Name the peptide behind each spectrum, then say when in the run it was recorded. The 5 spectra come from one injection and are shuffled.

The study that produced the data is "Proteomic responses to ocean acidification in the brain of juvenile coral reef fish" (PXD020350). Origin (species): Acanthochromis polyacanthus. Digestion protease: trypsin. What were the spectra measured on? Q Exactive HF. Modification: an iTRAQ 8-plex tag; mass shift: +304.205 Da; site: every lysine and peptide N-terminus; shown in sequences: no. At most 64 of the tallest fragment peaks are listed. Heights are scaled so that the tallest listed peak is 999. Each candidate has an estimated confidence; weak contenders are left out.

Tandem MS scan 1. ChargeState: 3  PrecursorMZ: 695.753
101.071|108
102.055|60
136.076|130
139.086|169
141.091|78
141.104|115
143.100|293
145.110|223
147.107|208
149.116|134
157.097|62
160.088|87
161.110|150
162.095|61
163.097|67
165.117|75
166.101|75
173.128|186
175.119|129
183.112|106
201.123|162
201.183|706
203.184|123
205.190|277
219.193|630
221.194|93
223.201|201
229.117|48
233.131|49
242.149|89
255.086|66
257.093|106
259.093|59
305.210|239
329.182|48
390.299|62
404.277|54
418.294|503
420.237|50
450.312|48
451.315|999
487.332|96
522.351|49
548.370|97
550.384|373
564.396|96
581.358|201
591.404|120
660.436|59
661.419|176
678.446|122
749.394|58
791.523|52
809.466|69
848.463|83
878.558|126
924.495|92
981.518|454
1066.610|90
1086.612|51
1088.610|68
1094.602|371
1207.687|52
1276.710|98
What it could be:
1) IYIDDGLISLQVK - 99%
Fragment assignments: 451.315 (y1), 550.384 (y2), 678.446 (y3), 791.523 (y4), 878.558 (y5), 418.294 (b1), 581.358 (b2), 809.466 (b4), 924.495 (b5), 981.518 (b6), 1094.602 (b7), 1207.687 (b8), 660.436 (y3-H2O), 661.419 (y3-NH3), 1276.710 (b9-H2O), 390.299 (a1), 1066.610 (a7), 329.182 (internal SLQ), 101.071 (Q immonium), 136.076 (Y immonium), 305.210 (whole tag)
Recorded at 36.4 min

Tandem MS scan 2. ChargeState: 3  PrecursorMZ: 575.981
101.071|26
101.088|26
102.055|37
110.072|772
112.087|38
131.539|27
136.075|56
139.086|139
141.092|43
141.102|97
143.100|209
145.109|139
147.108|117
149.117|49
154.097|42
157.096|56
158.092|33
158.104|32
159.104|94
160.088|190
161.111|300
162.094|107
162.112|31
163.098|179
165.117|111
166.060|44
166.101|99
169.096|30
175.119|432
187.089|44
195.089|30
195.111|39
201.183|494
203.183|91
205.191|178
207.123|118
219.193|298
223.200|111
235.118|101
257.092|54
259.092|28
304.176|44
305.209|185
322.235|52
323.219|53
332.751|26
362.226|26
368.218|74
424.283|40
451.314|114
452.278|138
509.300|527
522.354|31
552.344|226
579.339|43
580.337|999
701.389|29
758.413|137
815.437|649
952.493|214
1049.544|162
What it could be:
1) FGAPPHGGGGIGLER - 99%
Fragment assignments: 175.119 (y1), 701.389 (y7), 758.413 (y8), 815.437 (y9), 952.493 (y10), 1049.544 (y11), 452.278 (b1), 509.300 (b2), 580.337 (b3), 158.092 (y1-NH3), 424.283 (a1), 552.344 (a3), 141.102 (internal AP-CO), 169.096 (internal AP), 195.111 (internal PP), 207.123 (internal PH-CO), 235.118 (internal PH), 102.055 (E immonium), 110.072 (H immonium), 112.087 (R-NH3 immonium), 305.209 (whole tag)
Recorded at 19.2 min

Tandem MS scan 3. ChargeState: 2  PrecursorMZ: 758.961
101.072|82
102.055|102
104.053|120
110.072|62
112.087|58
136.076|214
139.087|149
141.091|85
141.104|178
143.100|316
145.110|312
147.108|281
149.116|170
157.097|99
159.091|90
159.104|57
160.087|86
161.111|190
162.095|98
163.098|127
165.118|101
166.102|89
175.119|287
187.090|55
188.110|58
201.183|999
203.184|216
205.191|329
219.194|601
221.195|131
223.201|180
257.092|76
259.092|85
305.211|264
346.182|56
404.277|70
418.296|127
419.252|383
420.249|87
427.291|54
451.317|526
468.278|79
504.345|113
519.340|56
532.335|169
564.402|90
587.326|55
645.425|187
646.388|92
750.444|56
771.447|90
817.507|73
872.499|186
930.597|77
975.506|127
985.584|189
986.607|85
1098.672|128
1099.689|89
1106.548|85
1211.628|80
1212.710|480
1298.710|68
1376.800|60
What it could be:
1) NLLTALLQGNR - 99%
Fragment assignments: 175.119 (y1), 346.182 (y3), 587.326 (y5), 771.447 (y7), 872.499 (y8), 985.584 (y9), 1098.672 (y10), 419.252 (b1), 532.335 (b2), 645.425 (b3), 817.507 (b5), 930.597 (b6), 504.345 (a2), 750.444 (parent-NH3++), 101.072 (Q immonium), 112.087 (R-NH3 immonium), 305.211 (whole tag)
Recorded at 36.1 min

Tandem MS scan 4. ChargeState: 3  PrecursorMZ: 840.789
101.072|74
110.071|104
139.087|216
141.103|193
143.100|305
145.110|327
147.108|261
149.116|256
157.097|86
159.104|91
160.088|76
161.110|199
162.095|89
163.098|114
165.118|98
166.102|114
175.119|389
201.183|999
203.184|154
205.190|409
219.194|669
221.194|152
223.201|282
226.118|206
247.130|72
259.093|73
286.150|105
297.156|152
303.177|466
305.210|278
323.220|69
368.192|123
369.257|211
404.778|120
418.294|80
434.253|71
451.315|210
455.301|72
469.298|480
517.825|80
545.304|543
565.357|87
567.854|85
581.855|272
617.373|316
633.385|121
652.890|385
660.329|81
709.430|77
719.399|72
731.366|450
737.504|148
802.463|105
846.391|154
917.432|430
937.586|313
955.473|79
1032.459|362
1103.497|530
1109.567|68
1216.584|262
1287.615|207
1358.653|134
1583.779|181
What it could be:
1) KAEPQAALADADADLEQR - 99%
Fragment assignments: 175.119 (y1), 303.177 (y2), 545.304 (y4), 660.329 (y5), 731.366 (y6), 846.391 (y7), 917.432 (y8), 1032.459 (y9), 1103.497 (y10), 1216.584 (y11), 1287.615 (y12), 1358.653 (y13), 1583.779 (y15), 737.504 (b1), 369.257 (b1++), 404.778 (b2++), 937.586 (b3), 469.298 (b3++), 517.825 (b4++), 581.855 (b5++), 617.373 (b6++), 652.890 (b7++), 709.430 (b8++), 802.463 (b10++), 286.150 (y2-NH3), 226.118 (internal PQ), 297.156 (internal PQA), 368.192 (internal PQAA), 101.072 (Q immonium), 305.210 (whole tag)
Recorded at 22.8 min

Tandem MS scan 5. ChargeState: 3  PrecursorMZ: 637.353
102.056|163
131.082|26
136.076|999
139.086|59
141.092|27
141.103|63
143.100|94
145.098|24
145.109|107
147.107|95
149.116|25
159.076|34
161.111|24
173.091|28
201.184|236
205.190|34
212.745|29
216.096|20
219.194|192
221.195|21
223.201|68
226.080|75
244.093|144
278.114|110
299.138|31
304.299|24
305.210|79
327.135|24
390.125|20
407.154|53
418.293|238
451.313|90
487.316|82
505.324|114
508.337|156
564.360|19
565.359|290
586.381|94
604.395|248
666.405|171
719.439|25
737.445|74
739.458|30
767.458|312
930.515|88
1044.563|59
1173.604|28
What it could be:
1) ISVYYNEATGGK - 99%
Fragment assignments: 451.313 (y1), 508.337 (y2), 565.359 (y3), 666.405 (y4), 737.445 (y5), 418.293 (b1), 505.324 (b2), 604.395 (b3), 767.458 (b4), 930.515 (b5), 1044.563 (b6), 1173.604 (b7), 719.439 (y5-H2O), 487.316 (b2-H2O), 586.381 (b3-H2O), 739.458 (a4), 131.082 (internal TG-CO), 145.098 (internal AT-CO), 159.076 (internal TG), 173.091 (internal AT), 216.096 (internal TGG), 226.080 (internal NE-H2O), 244.093 (internal NE), 278.114 (internal YN), 299.138 (internal YY-CO), 327.135 (internal YY), 407.154 (internal YNE), 102.056 (E immonium), 136.076 (Y immonium), 305.210 (whole tag)
Recorded at 25.2 min